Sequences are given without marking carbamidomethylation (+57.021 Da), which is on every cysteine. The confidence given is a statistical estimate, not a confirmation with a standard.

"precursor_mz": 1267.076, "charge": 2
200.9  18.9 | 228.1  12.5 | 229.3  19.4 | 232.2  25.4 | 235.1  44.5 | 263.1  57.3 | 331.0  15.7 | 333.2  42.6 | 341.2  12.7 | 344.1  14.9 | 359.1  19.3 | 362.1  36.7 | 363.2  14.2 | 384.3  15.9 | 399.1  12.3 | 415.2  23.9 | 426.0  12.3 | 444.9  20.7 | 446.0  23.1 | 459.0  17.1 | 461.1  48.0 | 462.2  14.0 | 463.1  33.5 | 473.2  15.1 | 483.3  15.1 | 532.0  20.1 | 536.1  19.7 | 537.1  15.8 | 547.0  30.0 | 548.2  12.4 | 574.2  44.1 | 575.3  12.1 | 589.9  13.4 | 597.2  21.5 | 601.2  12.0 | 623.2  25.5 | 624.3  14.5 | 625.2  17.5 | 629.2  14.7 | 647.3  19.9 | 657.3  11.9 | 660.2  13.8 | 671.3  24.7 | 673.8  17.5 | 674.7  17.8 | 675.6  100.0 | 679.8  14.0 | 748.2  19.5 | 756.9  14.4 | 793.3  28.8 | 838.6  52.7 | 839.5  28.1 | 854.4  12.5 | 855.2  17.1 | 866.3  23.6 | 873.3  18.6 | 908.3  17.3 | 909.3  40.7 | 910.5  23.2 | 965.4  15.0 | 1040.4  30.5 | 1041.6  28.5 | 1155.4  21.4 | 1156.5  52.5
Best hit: DFVTSNEDIDLEDMAYTLQTGR
P(correct): 0.99
Calculated mass: 2532.1326 Da; From protein: Polyketide synthase PksL (pksL, Q05470); Protein positions: 3332-3353; Protein's organism: Bacillus subtilis; Measured neutral mass: 2532.137 Da; Order taken from the database: D1-F2, S5-E7, D10-E12, Y16-T17, G21-R22
Peak assignments:
200.9  18.9 (unassigned) | 228.1  12.5 (unassigned) | 229.3  19.4 (unassigned) | 232.2  25.4 (y2) | 235.1  44.5 (a2) | 263.1  57.3 (b2) | 331.0  15.7 (unassigned) | 333.2  42.6 (y3) | 341.2  12.7 (unassigned) | 344.1  14.9 (b3-H2O) | 359.1  19.3 (unassigned) | 362.1  36.7 (b3) | 363.2  14.2 (unassigned) | 384.3  15.9 (unassigned) | 399.1  12.3 (unassigned) | 415.2  23.9 (unassigned) | 426.0  12.3 (unassigned) | 444.9  20.7 (unassigned) | 446.0  23.1 (unassigned) | 459.0  17.1 (unassigned) | 461.1  48.0 (y4) | 462.2  14.0 (y4 iso1) | 463.1  33.5 (b4) | 473.2  15.1 (unassigned) | 483.3  15.1 (unassigned) | 532.0  20.1 (b5-H2O) | 536.1  19.7 (unassigned) | 537.1  15.8 (unassigned) | 547.0  30.0 (unassigned) | 548.2  12.4 (unassigned) | 574.2  44.1 (y5) | 575.3  12.1 (y5 iso1) | 589.9  13.4 (unassigned) | 597.2  21.5 (unassigned) | 601.2  12.0 (unassigned) | 623.2  25.5 (unassigned) | 624.3  14.5 (unassigned) | 625.2  17.5 (unassigned) | 629.2  14.7 (unassigned) | 647.3  19.9 (b6-NH3) | 657.3  11.9 (y6-H2O) | 660.2  13.8 (unassigned) | 671.3  24.7 (unassigned) | 673.8  17.5 (unassigned) | 674.7  17.8 (unassigned) | 675.6  100.0 (unassigned) | 679.8  14.0 (unassigned) | 748.2  19.5 (unassigned) | 756.9  14.4 (y13++) | 793.3  28.8 (b7) | 838.6  52.7 (y7) | 839.5  28.1 (y7 iso1) | 854.4  12.5 (unassigned) | 855.2  17.1 (unassigned) | 866.3  23.6 (unassigned) | 873.3  18.6 (unassigned) | 908.3  17.3 (b8) | 909.3  40.7 (y8) | 910.5  23.2 (y8 iso1) | 965.4  15.0 (unassigned) | 1040.4  30.5 (y9) | 1041.6  28.5 (unassigned) | 1155.4  21.4 (y10) | 1156.5  52.5 (unassigned)

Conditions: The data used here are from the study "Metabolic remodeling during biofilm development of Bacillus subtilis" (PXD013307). The biological source of the sample is Bacillus subtilis subsp. subtilis NCIB 3610 = ATCC 6051 = DSM 10. Recorded for this sample: strain: NCIB 3610; material: pellicle biofilm cells; time: 28 h. The proteins had been digested by trypsin. Ions fragmented via HCD. Fragment masses are of low resolution, good to about 0.5 m/z.